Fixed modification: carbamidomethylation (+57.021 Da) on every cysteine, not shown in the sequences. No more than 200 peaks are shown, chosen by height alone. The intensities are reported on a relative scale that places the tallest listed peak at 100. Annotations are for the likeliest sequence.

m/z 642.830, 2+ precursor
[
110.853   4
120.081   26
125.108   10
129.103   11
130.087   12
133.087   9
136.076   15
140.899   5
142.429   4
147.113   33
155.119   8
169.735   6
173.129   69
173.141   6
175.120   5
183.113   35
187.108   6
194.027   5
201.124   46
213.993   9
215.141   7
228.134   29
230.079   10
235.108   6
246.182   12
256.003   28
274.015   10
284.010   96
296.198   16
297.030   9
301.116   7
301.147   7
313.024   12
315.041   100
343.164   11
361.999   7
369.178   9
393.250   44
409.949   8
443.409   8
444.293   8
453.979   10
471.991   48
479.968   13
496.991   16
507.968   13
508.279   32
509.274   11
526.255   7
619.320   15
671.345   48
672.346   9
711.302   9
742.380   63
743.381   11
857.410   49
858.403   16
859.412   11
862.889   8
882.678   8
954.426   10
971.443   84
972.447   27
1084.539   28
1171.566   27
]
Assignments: 147.113 (y1 +K); 246.182 (y2 +V); 393.250 (y3 +F); 508.279 (y4 +D); 671.345 (y5 +Y); 742.380 (y6 +A); 857.410 (y7 +D); 971.443 (y8 +N); 1084.539 (y9 +L); 1171.566 (y10 +S); 201.124 (b2 +LS); 129.103 (y1-H2O); 130.087 (y1-NH3); 954.426 (y8-NH3); 183.113 (b2-H2O); 296.198 (b3-H2O); 526.255 (b5-NH3); 173.129 (a2); 228.134 (LN internal); 230.079 (ND internal); 235.108 (AY internal); 301.116 (NDA internal); 343.164 (LND internal); 120.081 (immonium F); 136.076 (immonium Y); 672.346 (y5 M+1); 743.381 (y6 M+1); 972.447 (y8 M+1)
Likeliest peptide: LSLNDAYDFVK, 0.99
Monoisotopic mass: 1283.6398 Da | Intensity explained: 58% | Species: Homo sapiens | Precursor neutral mass: 1283.645 Da | Residues the ladder does not order: none

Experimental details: Taxonomy: Homo sapiens. MS/MS fragmentation: HCD.